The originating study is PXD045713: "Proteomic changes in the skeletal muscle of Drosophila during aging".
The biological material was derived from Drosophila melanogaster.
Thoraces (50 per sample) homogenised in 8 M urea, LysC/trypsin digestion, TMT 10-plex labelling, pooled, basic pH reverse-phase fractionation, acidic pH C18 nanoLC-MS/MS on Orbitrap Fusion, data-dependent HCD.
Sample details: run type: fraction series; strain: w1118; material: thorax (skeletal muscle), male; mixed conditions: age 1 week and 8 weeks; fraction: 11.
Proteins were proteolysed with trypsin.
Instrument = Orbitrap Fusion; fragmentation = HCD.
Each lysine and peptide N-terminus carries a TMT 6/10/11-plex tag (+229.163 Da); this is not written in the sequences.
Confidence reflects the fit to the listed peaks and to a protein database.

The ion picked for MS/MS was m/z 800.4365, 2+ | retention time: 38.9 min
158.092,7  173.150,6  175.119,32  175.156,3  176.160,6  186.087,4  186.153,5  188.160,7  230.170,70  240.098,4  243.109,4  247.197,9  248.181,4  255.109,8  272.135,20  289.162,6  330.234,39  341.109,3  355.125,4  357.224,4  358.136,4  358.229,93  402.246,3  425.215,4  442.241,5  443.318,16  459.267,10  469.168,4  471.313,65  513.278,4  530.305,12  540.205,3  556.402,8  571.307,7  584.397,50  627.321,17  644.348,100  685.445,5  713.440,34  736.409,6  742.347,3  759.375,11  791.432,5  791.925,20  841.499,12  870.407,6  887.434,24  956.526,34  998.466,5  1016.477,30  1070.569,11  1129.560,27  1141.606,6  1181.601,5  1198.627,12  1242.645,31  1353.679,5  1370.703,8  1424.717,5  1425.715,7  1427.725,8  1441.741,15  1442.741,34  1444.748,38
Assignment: QLIEQDNAGLNR, probability 99%
Modifications: only the fixed ones | Formula: C64[13C]4H115N20[15N]O23 | Theoretical neutral mass: 1598.8579 Da | Mass error: +0.3 ppm | Intensity explained: 80% | From protein: Muscle-specific protein 300 kDa (Msp300, M9MRD1) | Residues: 7738-7749 | Observed mass: 1598.858 Da
Assigned peaks: 175.119 [y1]; 289.162 [y2]; 402.246 [y3]; 459.267 [y4]; 530.305 [y5]; 644.348 [y6]; 759.375 [y7]; 887.434 [y8]; 1016.477 [y9]; 1129.560 [y10]; 1242.645 [y11]; 358.229 [b1]; 471.313 [b2]; 584.397 [b3]; 713.440 [b4]; 841.499 [b5]; 956.526 [b6]; 1070.569 [b7]; 1141.606 [b8]; 1198.627 [b9]; 158.092 [y1-NH3]; 272.135 [y2-NH3]; 442.241 [y4-NH3]; 513.278 [y5-NH3]; 627.321 [y6-NH3]; 742.347 [y7-NH3]; 870.407 [y8-NH3]; 998.466 [y9-H2O]; 1181.601 [b9-NH3]; 330.234 [a1]; 443.318 [a2]; 556.402 [a3]; 685.445 [a4]; 791.432 [parent-H2O^2]; 791.925 [parent-NH3^2]; 186.087 [NA internal]; 243.109 [NAG internal]; 358.136 [QDN internal]; 230.170 [intact tag]